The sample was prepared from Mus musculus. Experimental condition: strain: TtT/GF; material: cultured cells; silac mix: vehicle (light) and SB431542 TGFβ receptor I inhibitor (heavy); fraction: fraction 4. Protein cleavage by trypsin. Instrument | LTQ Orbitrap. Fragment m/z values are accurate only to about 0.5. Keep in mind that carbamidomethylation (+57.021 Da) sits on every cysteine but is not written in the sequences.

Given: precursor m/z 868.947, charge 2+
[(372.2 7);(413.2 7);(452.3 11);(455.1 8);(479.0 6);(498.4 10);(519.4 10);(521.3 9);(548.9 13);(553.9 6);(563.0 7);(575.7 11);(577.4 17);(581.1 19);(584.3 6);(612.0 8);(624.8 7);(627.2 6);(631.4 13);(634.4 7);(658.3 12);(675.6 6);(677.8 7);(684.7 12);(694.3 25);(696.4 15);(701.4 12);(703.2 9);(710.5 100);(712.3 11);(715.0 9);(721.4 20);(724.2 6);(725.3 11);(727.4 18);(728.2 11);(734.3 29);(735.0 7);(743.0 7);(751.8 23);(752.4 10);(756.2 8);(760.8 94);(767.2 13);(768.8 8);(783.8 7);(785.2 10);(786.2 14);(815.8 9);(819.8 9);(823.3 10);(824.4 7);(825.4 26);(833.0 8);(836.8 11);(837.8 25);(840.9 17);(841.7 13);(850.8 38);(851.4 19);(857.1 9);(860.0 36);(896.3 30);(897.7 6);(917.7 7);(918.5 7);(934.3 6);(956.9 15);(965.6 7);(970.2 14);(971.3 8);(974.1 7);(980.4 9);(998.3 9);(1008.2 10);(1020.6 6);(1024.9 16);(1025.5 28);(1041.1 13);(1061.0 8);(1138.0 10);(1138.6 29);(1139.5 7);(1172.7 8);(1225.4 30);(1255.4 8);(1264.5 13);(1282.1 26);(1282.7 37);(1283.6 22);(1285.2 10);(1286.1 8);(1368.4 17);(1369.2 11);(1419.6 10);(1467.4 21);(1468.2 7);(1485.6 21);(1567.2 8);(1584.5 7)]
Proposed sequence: SETHGSLEEAMLTVVK(+6) (0.99)
Modified residues: a heavy SILAC label on K16; Formula: C67[13C]6H123N19O27S; Calculated monoisotopic mass: 1735.8758 Da; Cleavages seen: 13 of 15; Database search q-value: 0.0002; Protein match: Annexin A8 (Anxa8, O35640); Position in protein: 234-249; Organism: Mus musculus; Order not shown by the fragments: M11-L12, T13-V14
Labelled peaks: 452.3: y4+, 696.4: y6+, 767.2: y7+, 896.3: y8+, 1025.5: y9+, 1138.6: y10+, 1225.4: y11+, 1282.7: y12+, 1419.6: y13+, 710.5: y13++, 760.8: y14++, 825.4: y15++, 455.1: b4+, 712.3: b7+, 1485.6: b14+, 1584.5: b15+, 581.1: b6-H2O+, 694.3: b7-H2O+, 823.3: b8-H2O+, 860.0: precursor-H2O++, 824.4: b8-H2O+ M+1, 1139.5: y10+ M+1, 1283.6: y12+ M+1